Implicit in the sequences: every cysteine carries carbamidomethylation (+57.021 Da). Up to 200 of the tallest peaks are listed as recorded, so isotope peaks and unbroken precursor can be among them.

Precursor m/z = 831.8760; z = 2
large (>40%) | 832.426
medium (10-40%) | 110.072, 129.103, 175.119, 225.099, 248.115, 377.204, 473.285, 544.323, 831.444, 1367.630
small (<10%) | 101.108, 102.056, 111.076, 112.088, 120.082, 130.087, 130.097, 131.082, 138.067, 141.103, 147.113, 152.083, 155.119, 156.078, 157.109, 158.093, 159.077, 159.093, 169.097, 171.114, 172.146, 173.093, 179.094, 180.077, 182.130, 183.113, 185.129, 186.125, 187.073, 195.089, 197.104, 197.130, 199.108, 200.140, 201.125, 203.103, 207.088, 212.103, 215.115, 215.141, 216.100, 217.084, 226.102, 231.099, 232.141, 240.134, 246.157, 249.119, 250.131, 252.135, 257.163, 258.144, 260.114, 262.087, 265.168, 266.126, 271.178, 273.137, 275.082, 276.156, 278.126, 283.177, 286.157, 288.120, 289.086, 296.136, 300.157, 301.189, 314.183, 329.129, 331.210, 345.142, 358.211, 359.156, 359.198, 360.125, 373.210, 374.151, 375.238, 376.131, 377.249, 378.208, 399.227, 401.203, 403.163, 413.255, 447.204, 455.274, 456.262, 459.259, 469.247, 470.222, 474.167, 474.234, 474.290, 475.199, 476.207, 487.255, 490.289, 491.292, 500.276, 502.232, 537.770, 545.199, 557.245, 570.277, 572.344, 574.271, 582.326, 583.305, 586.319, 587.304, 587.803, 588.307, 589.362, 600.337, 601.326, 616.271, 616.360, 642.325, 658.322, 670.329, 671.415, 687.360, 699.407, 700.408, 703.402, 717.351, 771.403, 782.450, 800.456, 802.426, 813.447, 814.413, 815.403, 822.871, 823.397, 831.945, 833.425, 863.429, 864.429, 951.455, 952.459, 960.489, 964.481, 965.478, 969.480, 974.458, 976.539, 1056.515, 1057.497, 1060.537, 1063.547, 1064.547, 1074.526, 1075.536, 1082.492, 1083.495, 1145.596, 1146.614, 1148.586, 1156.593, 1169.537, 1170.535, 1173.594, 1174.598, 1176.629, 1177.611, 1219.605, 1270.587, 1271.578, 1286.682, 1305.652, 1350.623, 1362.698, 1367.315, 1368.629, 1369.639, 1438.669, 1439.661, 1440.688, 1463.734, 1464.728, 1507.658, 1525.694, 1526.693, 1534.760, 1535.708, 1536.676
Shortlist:
#1 HSAPTSMSFEDQVAR (0.99)
Modified residues: none; Elemental formula: C69H107N21O25S; Monoisotopic mass: 1661.7468 Da; Error: -5.6 ppm; Backbone bonds with an ion: 13 of 14; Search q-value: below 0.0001; Source protein: Coatomer subunit alpha (NCU10066, Q7S028); Taxon: Neurospora crassa; Measured neutral mass: 1661.737 Da
Ion assignments: [(175.119, "y1 +R"), (246.157, "y2 +A"), (473.285, "y4 +QV"), (588.307, "y5 +D"), (717.351, "y6 +E"), (864.429, "y7 +F"), (951.455, "y8 +S"), (1082.492, "y9 +M"), (1169.537, "y10 +S"), (1270.587, "y11 +T"), (1367.630, "y12 +P"), (1438.669, "y13 +A"), (1525.694, "y14 +S"), (225.099, "b2 +HS"), (296.136, "b3 +A"), (157.109, "y1-H2O"), (158.093, "y1-NH3"), (455.274, "y4-H2O"), (456.262, "y4-NH3"), (1350.623, "y12-NH3"), (207.088, "b2-H2O"), (278.126, "b3-H2O"), (197.104, "a2"), (822.871, "precursor-H2O(2+)"), (102.056, "immonium E"), (110.072, "immonium H"), (112.088, "immonium R-NH3"), (120.082, "immonium F"), (111.076, "immonium H isotope"), (226.102, "b2 isotope"), (474.290, "y4 isotope"), (952.459, "y8 isotope"), (1083.495, "y9 isotope"), (1170.535, "y10 isotope"), (1368.629, "y12 isotope"), (1369.639, "y12 2nd isotope"), (1439.661, "y13 isotope"), (1526.693, "y14 isotope")]

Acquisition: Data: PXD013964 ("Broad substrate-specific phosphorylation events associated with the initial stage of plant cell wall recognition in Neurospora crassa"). The sample was taken from Neurospora crassa. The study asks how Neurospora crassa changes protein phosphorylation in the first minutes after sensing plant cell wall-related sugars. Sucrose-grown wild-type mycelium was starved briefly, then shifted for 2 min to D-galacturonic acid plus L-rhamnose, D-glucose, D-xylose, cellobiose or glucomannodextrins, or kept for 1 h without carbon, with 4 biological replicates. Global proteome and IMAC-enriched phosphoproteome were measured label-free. Recorded for this sample: strain: FGSC 2489; genotype: wild type; medium: Vogel's salts, pre-grown on 2% sucrose; treatment: cellobiose; dose: 0.5%; time: 2 minute. Protein digestion was performed with trypsin. Mass spectrometer: Q Exactive.